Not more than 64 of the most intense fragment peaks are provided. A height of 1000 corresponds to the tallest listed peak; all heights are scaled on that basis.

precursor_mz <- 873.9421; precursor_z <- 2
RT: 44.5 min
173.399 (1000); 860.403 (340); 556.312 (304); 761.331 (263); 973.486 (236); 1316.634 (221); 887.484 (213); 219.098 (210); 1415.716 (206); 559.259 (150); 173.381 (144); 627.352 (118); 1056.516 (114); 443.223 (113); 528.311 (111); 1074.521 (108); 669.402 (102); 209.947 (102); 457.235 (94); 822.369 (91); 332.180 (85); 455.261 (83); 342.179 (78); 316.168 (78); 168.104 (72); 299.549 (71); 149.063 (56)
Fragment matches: {"219.098": "y2", "332.180": "y3", "887.484": "y9", "316.168": "b3", "559.259": "b5", "761.331": "b7", "860.403": "b8", "973.486": "b9", "1074.521": "b10", "1316.634": "b13", "1415.716": "b14", "1056.516": "b10-18", "342.179": "int. GGQV"}
Suggested sequence: AMLQDMAVLTGGQVIAE
Estimated probability: 99%
Other contenders: none close
Mods: none
Intensity explained: 48%
Bonds covered: 9 of 16
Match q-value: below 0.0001
From protein: Chaperonin GroEL (groEL2, A0A0D8FX83)
Position in protein: 285-301
Taxon: Ferrimicrobium acidiphilum
Cleavage: one end was not made by the enzyme
Order not shown by the fragments: A1-L3, Q4-D5, M6-A7, G11-Q13, A16-E17

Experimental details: Organism(s): Ferrimicrobium acidiphilum DSM 19497. Experimental condition: run type: fraction series; strain: DSM 19497; material: cells; fraction: basic reverse phase fraction 11. The enzyme used for digestion was trypsin. Fragmentation was carried out by HCD, with Orbitrap Fusion as the instrument.